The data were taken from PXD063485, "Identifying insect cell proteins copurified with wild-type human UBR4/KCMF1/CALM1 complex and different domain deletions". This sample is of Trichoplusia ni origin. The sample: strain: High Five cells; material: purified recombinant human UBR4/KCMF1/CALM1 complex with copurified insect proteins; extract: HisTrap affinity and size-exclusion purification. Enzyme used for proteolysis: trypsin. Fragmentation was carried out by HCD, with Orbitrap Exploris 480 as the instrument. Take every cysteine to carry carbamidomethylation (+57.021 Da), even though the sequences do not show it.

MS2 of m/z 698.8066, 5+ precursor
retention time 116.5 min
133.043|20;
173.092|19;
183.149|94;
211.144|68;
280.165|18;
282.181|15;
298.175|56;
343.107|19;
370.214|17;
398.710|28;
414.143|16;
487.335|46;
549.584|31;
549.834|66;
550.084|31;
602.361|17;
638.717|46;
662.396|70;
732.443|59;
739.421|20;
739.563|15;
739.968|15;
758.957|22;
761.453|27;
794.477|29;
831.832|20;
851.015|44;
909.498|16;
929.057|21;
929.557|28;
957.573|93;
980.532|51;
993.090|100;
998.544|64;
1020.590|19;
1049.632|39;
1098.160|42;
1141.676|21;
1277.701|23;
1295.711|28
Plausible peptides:
1) EACALLRLAPLSPLAGGVLAGARVLPALHDIRAK - high
Formula: C156H269N47O41S
Calculated mass: 3489.0130 Da
Precursor error: -4.7 ppm
Share of listed intensity explained: 88%
Bond coverage: 14 of 33
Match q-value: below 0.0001
Neutral mass: 3488.997 Da
Residues whose order the peaks leave open: E1-A9, P10-L11, G17-V18, G21-L25, P26-L28, I31-K34
Annotated peaks: immonium C(cam) at 133.04; a2 at 173.09; internal-PL-CO at 183.15; internal-PL at 211.14; internal-PLS-H2O at 280.17; internal-LAP at 282.18; internal-PLS at 298.18; b3-H2O at 343.11; y6^2 at 370.21; b7-H2O^2 at 398.71; b4-H2O at 414.14; y4 at 487.34; y5 at 602.36; y19^3 at 638.72; y20^3 at 662.40; y22^3 at 732.44; y6 at 739.42; y14^2 at 758.96; y23^3 at 761.45; y15^2 at 794.48; y16^2 at 851.02; b8-H2O at 909.50; y18^2 at 929.06; y18^2 iso1 at 929.56; y19^2 at 957.57; b9-H2O at 980.53; y20^2 at 993.09; b9 at 998.54; y9 at 1020.59; y21^2 at 1049.63; y22^2 at 1098.16; y23^2 at 1141.68; b12-H2O at 1277.70; b12 at 1295.71